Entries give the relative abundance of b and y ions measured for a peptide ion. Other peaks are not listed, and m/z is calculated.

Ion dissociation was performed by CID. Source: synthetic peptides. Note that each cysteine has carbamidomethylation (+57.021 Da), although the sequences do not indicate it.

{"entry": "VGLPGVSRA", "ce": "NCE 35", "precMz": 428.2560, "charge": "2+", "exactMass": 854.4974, "mass_to_charge": [157.097, 270.181, 293.669, 333.188, 350.211, 367.234, 378.722, 383.732, 489.278, 523.324, 586.331, 610.356, 756.436], "RelativeIntensity": [2, 32, 86, 12, 83, 4, 2, 21, 5, 6, 100, 2, 3], "assignment": ["b2", "b3", "y6++", "y3", "y7++", "b4", "y8++", "b8++", "y5", "b6", "y6", "b7", "y8"]}

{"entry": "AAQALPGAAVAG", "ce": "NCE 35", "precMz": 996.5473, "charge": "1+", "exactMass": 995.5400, "mass_to_charge": [455.261, 542.293, 552.314, 609.336, 655.377, 680.373, 726.414, 751.410, 850.478, 854.473, 921.515], "RelativeIntensity": [4, 58, 2, 2, 7, 15, 1, 27, 96, 2, 100], "assignment": ["b5", "y7", "b6", "b7", "y8", "b8", "y9", "b9", "b10", "y10", "b11"]}

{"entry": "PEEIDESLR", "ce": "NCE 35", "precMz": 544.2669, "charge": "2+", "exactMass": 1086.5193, "mass_to_charge": [175.119, 227.103, 288.203, 356.145, 375.235, 469.229, 504.278, 584.256, 619.305, 713.299, 732.389, 800.331, 861.431, 990.474], "RelativeIntensity": [2, 27, 2, 28, 11, 16, 31, 19, 44, 3, 39, 1, 100, 24], "assignment": ["y1", "b2", "y2", "b3", "y3", "b4", "y4", "b5", "y5", "b6", "y6", "b7", "y7", "y8"]}

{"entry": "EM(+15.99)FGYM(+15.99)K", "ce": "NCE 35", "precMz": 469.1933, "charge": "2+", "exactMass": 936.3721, "mass_to_charge": [147.113, 277.085, 294.148, 331.154, 404.672, 424.154, 457.212, 514.233, 644.238, 661.301, 791.274, 808.337], "RelativeIntensity": [5, 7, 32, 8, 6, 13, 33, 84, 3, 100, 4, 2], "assignment": ["y1", "b2", "y2", "y5++", "y6++", "b3", "y3", "y4", "b5", "y5", "b6", "y6"]}

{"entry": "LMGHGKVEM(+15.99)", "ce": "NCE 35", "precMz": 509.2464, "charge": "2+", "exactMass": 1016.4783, "mass_to_charge": [166.053, 245.132, 295.096, 302.153, 358.673, 362.202, 387.184, 394.164, 426.723, 439.212, 452.704, 496.234, 522.259, 579.281, 624.329, 716.340, 723.397, 773.361, 852.440, 904.402], "RelativeIntensity": [12, 8, 3, 4, 24, 6, 100, 3, 14, 14, 47, 3, 3, 36, 6, 10, 8, 48, 22, 2], "assignment": ["y1", "b2", "y2", "b3", "y6++", "b7++", "y7++", "y3", "b8++", "b4", "y8++", "b5", "y4", "y5", "b6", "y6", "b7", "y7", "b8", "y8"]}

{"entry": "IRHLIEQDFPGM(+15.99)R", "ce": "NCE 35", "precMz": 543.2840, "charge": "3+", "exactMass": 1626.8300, "mass_to_charge": [175.119, 238.618, 260.671, 270.192, 312.152, 317.213, 369.666, 379.176, 381.735, 407.251, 433.695, 445.764, 476.229, 498.216, 503.277, 520.335, 554.758, 576.812, 611.300, 623.297, 625.338, 633.419, 653.849, 679.830, 727.366, 738.324, 757.880, 762.462, 866.383, 890.521, 995.425, 1005.548, 1152.616], "RelativeIntensity": [3, 13, 3, 5, 7, 12, 5, 8, 27, 6, 9, 50, 100, 20, 69, 35, 6, 58, 2, 27, 14, 38, 3, 7, 3, 28, 10, 13, 13, 3, 8, 6, 4], "assignment": ["y1", "y4++", "b4++", "b2", "y5++", "b5++", "y6++", "y3", "b6++", "b3", "y7++", "b7++", "y4", "y8++", "b8++", "b4", "y9++", "b9++", "y10++", "y5", "b10++", "b5", "b11++", "y11++", "b12++", "y6", "y12++", "b6", "y7", "b7", "y8", "b8", "b9"]}

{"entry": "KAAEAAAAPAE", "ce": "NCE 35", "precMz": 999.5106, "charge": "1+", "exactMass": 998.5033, "mass_to_charge": [471.256, 542.293, 600.299, 613.330, 684.367, 781.420, 852.457], "RelativeIntensity": [3, 9, 1, 13, 100, 3, 11], "assignment": ["b5", "b6", "y7", "b7", "b8", "b9", "b10"]}

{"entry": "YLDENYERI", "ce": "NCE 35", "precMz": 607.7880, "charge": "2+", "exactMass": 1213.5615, "mass_to_charge": [277.155, 288.203, 392.182, 417.246, 469.714, 521.224, 526.256, 542.241, 580.309, 635.267, 694.352, 798.330, 823.394, 927.373, 938.421, 1051.505, 1083.474], "RelativeIntensity": [19, 10, 10, 19, 2, 7, 3, 45, 17, 4, 19, 4, 15, 4, 100, 3, 2], "assignment": ["b2", "y2", "b3", "y3", "y7++", "b4", "y8++", "b8++", "y4", "b5", "y5", "b6", "y6", "b7", "y7", "y8", "b8"]}

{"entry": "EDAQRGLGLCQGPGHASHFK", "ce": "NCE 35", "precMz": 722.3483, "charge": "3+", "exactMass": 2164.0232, "mass_to_charge": [216.124, 245.077, 259.640, 294.181, 295.158, 300.640, 316.114, 329.151, 363.688, 385.693, 392.198, 414.204, 431.240, 440.725, 444.173, 469.236, 470.746, 518.272, 533.265, 550.761, 589.309, 600.274, 613.280, 614.791, 643.301, 657.295, 669.822, 691.828, 698.333, 726.368, 754.875, 770.379, 783.390, 788.868, 824.386, 827.401, 861.436, 867.902, 880.442, 925.466, 936.432, 937.464, 940.485, 960.984, 1009.966, 1065.522, 1100.515, 1225.553, 1228.574, 1285.595, 1439.670], "RelativeIntensity": [1, 5, 4, 35, 12, 1, 4, 8, 9, 10, 5, 5, 17, 23, 4, 31, 3, 25, 9, 18, 36, 18, 45, 12, 18, 16, 17, 16, 19, 4, 4, 29, 42, 39, 26, 21, 12, 29, 61, 5, 84, 84, 42, 8, 100, 8, 22, 6, 12, 17, 4], "assignment": ["y3++", "b2", "y4++", "y2", "y5++", "b5++", "b3", "b6++", "y6++", "b7++", "y7++", "b8++", "y3", "y8++", "b4", "y9++", "b9++", "y4", "y10++", "b10++", "y5", "b5", "y11++", "b11++", "b12++", "b6", "y12++", "b13++", "y13++", "y6", "y14++", "b7", "y7", "b15++", "b16++", "b8", "y16++", "b17++", "y8", "y17++", "b18++", "y9", "b9", "y18++", "b19++", "y10", "b10", "y11", "b11", "b12", "b14"]}

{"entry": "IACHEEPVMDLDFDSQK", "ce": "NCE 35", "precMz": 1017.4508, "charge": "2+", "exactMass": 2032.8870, "mass_to_charge": [345.159, 362.203, 477.230, 482.218, 611.261, 624.299, 705.805, 712.324, 739.326, 740.303, 836.853, 837.356, 845.375, 852.410, 880.369, 925.390, 936.424, 944.398, 960.909, 967.437, 1067.465, 1098.477, 1182.492, 1197.546, 1294.598, 1295.576, 1410.603, 1423.641, 1552.684, 1557.671, 1672.698, 1689.742, 1759.730, 1887.789], "RelativeIntensity": [1, 8, 4, 5, 20, 24, 2, 6, 11, 56, 4, 3, 29, 26, 2, 29, 15, 2, 10, 16, 12, 18, 23, 3, 100, 64, 24, 28, 17, 6, 17, 5, 2, 2], "assignment": ["b3", "y3", "y4", "b4", "b5", "y5", "b12++", "y12++", "y6", "b6", "b14++", "b7", "y14++", "y7", "b15++", "y15++", "b8", "b16++", "y16++", "y8", "b9", "y9", "b10", "y10", "y11", "b11", "b12", "y12", "y13", "b13", "b14", "y14", "b15", "b16"]}

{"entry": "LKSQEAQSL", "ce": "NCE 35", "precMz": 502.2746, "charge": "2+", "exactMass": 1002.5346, "mass_to_charge": [219.134, 242.186, 329.218, 347.193, 393.211, 418.230, 436.727, 445.733, 457.277, 547.272, 586.320, 657.357, 762.363, 785.415, 872.447, 890.458], "RelativeIntensity": [61, 39, 13, 17, 13, 22, 70, 57, 30, 17, 48, 35, 100, 100, 22, 4], "assignment": ["y2", "b2", "b3", "y3", "b7++", "y4", "b8++", "y8++", "b4", "y5", "b5", "b6", "y7", "b7", "b8", "y8"]}

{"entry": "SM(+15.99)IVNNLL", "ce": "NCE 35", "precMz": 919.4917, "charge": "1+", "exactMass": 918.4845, "mass_to_charge": [348.159, 447.227, 473.272, 561.270, 572.340, 675.313, 685.424, 788.397], "RelativeIntensity": [3, 10, 2, 8, 10, 24, 10, 100], "assignment": ["b3", "b4", "y4", "b5", "y5", "b6", "y6", "b7"]}

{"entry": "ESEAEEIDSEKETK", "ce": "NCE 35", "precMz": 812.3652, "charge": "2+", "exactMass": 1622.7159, "mass_to_charge": [248.160, 377.203, 505.298, 539.767, 546.204, 634.341, 639.807, 675.247, 704.328, 721.373, 747.844, 788.331, 836.400, 903.358, 949.484, 1078.526, 1119.432, 1207.569, 1278.606, 1376.570, 1477.618], "RelativeIntensity": [10, 10, 25, 5, 10, 10, 45, 15, 30, 85, 45, 15, 100, 15, 75, 70, 10, 40, 20, 40, 15], "assignment": ["y2", "y3", "y4", "y9++", "b5", "y5", "y11++", "b6", "y12++", "y6", "y13++", "b7", "y7", "b8", "y8", "y9", "b10", "y10", "y11", "b12", "b13"]}

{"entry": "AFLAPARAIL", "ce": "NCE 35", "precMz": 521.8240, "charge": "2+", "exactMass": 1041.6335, "mass_to_charge": [219.113, 245.186, 316.223, 320.711, 332.197, 399.735, 403.234, 412.771, 456.277, 486.305, 500.287, 543.361, 640.414, 711.451, 727.425, 798.462, 824.535, 911.546], "RelativeIntensity": [11, 5, 1, 6, 28, 9, 47, 9, 100, 1, 1, 1, 76, 26, 4, 15, 12, 11], "assignment": ["b2", "y2", "y3", "y6++", "b3", "b8++", "b4", "y8++", "b9++", "y9++", "b5", "y5", "y6", "y7", "b7", "b8", "y8", "b9"]}